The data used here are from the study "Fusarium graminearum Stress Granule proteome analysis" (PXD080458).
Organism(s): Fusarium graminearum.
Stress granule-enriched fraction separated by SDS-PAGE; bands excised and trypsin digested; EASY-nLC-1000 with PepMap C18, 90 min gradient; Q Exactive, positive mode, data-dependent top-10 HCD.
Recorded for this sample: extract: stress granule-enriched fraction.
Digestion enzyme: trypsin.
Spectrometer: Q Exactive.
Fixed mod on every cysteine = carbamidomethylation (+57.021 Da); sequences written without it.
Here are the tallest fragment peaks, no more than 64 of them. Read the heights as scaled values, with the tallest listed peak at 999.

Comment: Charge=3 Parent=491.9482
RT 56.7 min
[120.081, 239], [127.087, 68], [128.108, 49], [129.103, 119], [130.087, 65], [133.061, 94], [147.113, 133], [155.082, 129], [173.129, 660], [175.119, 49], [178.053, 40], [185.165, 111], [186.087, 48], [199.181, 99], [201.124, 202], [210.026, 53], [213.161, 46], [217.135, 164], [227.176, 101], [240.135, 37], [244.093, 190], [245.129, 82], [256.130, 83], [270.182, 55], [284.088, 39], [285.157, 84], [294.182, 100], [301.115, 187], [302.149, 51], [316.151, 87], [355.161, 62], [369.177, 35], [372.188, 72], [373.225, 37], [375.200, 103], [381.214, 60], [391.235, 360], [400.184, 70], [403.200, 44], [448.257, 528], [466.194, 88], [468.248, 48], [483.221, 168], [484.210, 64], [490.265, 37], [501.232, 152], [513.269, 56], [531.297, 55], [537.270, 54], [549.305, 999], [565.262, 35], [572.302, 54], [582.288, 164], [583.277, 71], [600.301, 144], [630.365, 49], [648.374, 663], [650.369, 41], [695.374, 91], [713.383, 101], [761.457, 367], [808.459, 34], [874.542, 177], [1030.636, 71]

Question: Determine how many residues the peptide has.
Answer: 14 residues.

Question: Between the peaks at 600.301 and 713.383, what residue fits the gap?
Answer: Between the peaks lies a gap of 113.082, matching leucine or isoleucine (L/I), for which the residue mass is 113.084.

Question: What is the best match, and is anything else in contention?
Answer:
1. SLDQGVLLVTGPFK (confidence 0.99)

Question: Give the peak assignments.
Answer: 120.081 is Imm-F | 127.087 is int(GP-CO) | 129.103 is y1-H2O | 130.087 is y1-NH3 | 147.113 is y1 | 155.082 is int(GP) | 173.129 is a2 | 185.165 is int(VL-CO) | 186.087 is int(QG) | 199.181 is int(LL-CO) | 201.124 is b2 | 213.161 is int(VL) | 217.135 is int(PF-CO) | 227.176 is int(LL) | 244.093 is int(DQ) | 245.129 is int(PF) | 256.130 is int(TGP) | 270.182 is int(GVL) | 285.157 is int(QGV) | 294.182 is y2 | 301.115 is int(DQG) | 302.149 is int(GPF) | 316.151 is b3 | 373.225 is y3-H2O | 391.235 is y3 | 400.184 is int(DQGV) | 403.200 is int(TGPF) | 448.257 is y4 | 483.221 is b5-H2O | 484.210 is b5-NH3 | 501.232 is b5 | 531.297 is y5-H2O | 549.305 is y5 | 572.302 is a6 | 582.288 is b6-H2O | 583.277 is b6-NH3 | 600.301 is b6 | 630.365 is y6-H2O | 648.374 is y6 | 695.374 is b7-H2O | 713.383 is b7 | 761.457 is y7 | 808.459 is b8-H2O | 874.542 is y8 | 1030.636 is y10

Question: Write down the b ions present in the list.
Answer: b2, b3, b5, b6 and b7.

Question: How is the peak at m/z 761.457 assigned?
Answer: The peak at m/z 761.457 is assigned to y7, which represents the last 7 residues (LVTGPFK), charge 1+.

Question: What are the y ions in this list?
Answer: y1, y2, y3, y4, y5, y6, y7, y8 and y10.